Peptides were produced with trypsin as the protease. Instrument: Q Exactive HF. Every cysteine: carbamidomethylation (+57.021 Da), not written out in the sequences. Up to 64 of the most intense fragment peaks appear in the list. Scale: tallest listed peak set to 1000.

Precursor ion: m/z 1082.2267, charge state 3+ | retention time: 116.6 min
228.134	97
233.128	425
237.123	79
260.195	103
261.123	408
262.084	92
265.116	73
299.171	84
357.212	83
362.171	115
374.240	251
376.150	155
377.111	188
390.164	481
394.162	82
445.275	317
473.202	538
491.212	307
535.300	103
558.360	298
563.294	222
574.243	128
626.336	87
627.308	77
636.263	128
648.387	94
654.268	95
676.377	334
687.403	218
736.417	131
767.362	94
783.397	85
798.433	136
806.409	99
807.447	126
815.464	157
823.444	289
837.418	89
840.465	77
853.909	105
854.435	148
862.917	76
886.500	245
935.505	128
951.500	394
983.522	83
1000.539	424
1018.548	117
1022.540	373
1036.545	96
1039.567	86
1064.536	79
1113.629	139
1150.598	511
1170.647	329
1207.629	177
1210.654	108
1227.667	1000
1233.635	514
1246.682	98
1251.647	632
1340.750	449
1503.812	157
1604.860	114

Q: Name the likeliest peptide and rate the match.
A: SGAPLHLFQAQTPYETYLGGLNAQELANLK 99%

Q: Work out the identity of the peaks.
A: 228.134 LN internal; 233.128 PY-CO internal; 237.123 TY-CO internal; 260.195 y2; 261.123 PY internal; 265.116 TY internal; 299.171 LNA internal; 357.212 y3-NH3; 362.171 TPY internal; 374.240 y3; 376.150 YET-H2O internal; 390.164 PYE internal; 394.162 YET internal; 445.275 y4; 491.212 TPYE internal; 535.300 a6; 558.360 y5; 563.294 b6; 676.377 b7; 687.403 y6; 736.417 PLHLFQ internal; 767.362 PYETYL internal; 798.433 y7-NH3; 815.464 y7; 823.444 b8; 862.917 b16-NH3^2; 886.500 y8; 951.500 b9; 983.522 y9-NH3; 1000.539 y9; 1022.540 b10; 1113.629 y10; 1150.598 b11; 1170.647 y11; 1227.667 y12; 1233.635 b12-H2O; 1251.647 b12; 1340.750 y13; 1503.812 y14; 1604.860 y15

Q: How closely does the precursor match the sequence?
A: That is an error of +0.6 ppm, since the calculated m/z is 1082.2261.

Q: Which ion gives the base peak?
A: The peak at m/z 1227.667 is assigned to y12, which represents the last 12 residues (GGLNAQELANLK), charge 1+.

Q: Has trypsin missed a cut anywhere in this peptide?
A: No missed cleavages.

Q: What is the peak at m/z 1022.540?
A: Identity of m/z 1022.540: b10 - the first 10 residues (SGAPLHLFQA), charge 1+.